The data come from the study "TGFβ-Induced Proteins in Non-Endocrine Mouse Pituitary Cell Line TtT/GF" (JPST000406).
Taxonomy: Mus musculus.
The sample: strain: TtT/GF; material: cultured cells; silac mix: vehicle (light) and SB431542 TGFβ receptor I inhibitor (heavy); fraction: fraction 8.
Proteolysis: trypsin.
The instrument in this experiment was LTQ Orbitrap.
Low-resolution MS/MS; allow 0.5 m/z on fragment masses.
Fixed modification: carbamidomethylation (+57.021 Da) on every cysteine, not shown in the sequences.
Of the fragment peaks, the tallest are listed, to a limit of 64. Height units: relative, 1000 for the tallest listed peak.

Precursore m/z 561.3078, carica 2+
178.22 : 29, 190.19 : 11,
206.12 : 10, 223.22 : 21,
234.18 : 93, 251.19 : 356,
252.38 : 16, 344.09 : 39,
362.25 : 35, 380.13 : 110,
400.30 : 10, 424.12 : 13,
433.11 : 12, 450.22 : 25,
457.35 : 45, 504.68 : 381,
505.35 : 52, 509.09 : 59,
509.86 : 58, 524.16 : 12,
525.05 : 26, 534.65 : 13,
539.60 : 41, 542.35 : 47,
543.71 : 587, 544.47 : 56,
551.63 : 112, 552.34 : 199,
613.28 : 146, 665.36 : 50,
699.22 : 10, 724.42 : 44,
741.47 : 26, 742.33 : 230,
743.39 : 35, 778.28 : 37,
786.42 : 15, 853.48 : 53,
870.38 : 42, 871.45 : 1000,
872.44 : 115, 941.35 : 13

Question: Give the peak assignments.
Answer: a2+ = 223.22 | b2+ = 251.19 | y2+ = 344.09 | b3-H2O+ = 362.25 | b3+ = 380.13 | y3+ = 457.35 | y8++ = 504.68 | b4+ = 509.09 | parent-H2O++ = 552.34 | y5+ = 613.28 | b6+ = 665.36 | y6-H2O+ = 724.42 | y6+ = 742.33 | y6+ iso1 = 743.39 | b7+ = 778.28 | y7-H2O+ = 853.48 | y7+ = 871.45 | y7+ iso1 = 872.44 | b8+ = 941.35

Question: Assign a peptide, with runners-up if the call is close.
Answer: LHEEGVIYR(+6)
Conf.: near certain, 99%

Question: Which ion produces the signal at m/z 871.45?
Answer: That peak, m/z 871.45, is y7+: the last 7 residues (EEGVIYR), charge 1+.

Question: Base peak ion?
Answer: Ion y7+ is the peak at m/z 871.45: the last 7 residues (EEGVIYR), charge 1+.